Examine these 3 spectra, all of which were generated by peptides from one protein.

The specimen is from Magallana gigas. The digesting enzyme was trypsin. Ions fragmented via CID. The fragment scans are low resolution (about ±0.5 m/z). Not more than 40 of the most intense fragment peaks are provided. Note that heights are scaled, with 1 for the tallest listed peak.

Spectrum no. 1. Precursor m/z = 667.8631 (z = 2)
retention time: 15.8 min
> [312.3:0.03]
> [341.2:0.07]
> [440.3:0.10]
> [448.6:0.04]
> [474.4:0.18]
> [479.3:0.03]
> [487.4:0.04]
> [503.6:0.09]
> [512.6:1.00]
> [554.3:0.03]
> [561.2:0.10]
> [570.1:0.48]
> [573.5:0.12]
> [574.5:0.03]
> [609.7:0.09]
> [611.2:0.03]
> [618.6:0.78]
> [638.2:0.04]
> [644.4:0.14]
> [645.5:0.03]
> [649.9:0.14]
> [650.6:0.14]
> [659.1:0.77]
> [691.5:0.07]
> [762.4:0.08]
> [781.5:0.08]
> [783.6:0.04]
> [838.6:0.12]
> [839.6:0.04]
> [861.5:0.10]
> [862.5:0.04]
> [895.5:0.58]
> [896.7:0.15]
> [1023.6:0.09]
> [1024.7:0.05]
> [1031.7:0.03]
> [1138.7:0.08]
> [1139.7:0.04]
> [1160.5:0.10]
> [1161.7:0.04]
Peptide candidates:
1) VPDKGGHAVGLER, 99%
Marked peaks:
y4: 474.4
y5: 573.5
y6: 644.4
y7: 781.5
y8: 838.6
y9: 895.5
y10: 1023.6
y10^2+: 512.6
y11: 1138.7
y11^2+: 570.1
y12^2+: 618.6
b3: 312.3
b4: 440.3
b6: 554.3
b7: 691.5
b8: 762.4
b9: 861.5
b11: 1031.7
b12: 1160.5
y10-H2O^2+: 503.6
b5-H2O: 479.3
prec-H2O^2+: 659.1
y5 isotope: 574.5
y6 isotope: 645.5
y8 isotope: 839.6
b9 isotope: 862.5
y9 isotope: 896.7
y10 isotope: 1024.7
y11 isotope: 1139.7
b12 isotope: 1161.7

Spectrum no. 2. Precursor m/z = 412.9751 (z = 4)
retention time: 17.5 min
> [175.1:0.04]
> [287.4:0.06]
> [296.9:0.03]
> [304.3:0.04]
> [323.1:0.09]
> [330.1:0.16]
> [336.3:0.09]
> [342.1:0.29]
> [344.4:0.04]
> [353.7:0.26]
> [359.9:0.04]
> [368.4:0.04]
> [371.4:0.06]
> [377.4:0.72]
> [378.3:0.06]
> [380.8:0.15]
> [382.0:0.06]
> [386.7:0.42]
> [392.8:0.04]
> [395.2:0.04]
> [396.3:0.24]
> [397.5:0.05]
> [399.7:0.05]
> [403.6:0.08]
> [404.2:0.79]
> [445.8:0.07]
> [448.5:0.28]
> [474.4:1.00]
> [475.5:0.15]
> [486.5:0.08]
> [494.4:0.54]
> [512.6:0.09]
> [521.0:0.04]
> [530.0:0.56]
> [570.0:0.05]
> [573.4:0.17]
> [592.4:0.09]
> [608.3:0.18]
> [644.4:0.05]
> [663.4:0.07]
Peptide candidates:
1) EGKVPDKGGHAVGLER, 99%
Marked peaks:
y1: 175.1
y2: 304.3
y4: 474.4
y5: 573.4
y6: 644.4
y9^2+: 448.5
y10^2+: 512.6
y10^3+: 342.1
y11^2+: 570.0
b4-H2O: 396.3
b11-H2O^2+: 530.0
b4-H2O isotope: 397.5
y4 isotope: 475.5

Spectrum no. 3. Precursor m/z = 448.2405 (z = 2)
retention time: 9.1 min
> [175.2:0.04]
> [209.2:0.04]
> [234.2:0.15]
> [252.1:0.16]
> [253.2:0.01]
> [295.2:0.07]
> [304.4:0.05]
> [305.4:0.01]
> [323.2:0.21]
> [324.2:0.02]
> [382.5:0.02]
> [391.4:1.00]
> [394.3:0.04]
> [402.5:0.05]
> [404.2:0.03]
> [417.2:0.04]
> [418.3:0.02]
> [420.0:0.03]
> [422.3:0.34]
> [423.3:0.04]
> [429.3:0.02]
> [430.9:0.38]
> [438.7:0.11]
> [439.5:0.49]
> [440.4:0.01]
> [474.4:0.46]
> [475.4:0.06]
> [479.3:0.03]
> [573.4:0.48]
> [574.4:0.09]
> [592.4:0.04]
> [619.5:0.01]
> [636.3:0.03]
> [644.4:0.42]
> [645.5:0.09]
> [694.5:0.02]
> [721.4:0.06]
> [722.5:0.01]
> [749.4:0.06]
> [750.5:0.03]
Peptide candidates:
1) GGHAVGLER, 99%
Marked peaks:
y1: 175.2
y3: 417.2
y4: 474.4
y5: 573.4
y6: 644.4
y7^2+: 391.4
b3: 252.1
b4: 323.2
b5: 422.3
b6: 479.3
b7: 592.4
b8: 721.4
b3-H2O: 234.2
b5-H2O: 404.2
a4: 295.2
a5: 394.3
prec-H2O^2+: 439.5
b5 isotope: 423.3
y4 isotope: 475.4
y5 isotope: 574.4
y6 isotope: 645.5
b8 isotope: 722.5

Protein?
Cytochrome c oxidase subunit 5B, mitochondrial (CGI_10019936, K1PZT2).

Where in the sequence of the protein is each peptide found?
EGKVPDKGGHAVGLER (56-71), VPDKGGHAVGLER (59-71), GGHAVGLER (63-71).

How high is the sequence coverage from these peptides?
9% coverage, from 16 of 171 residues.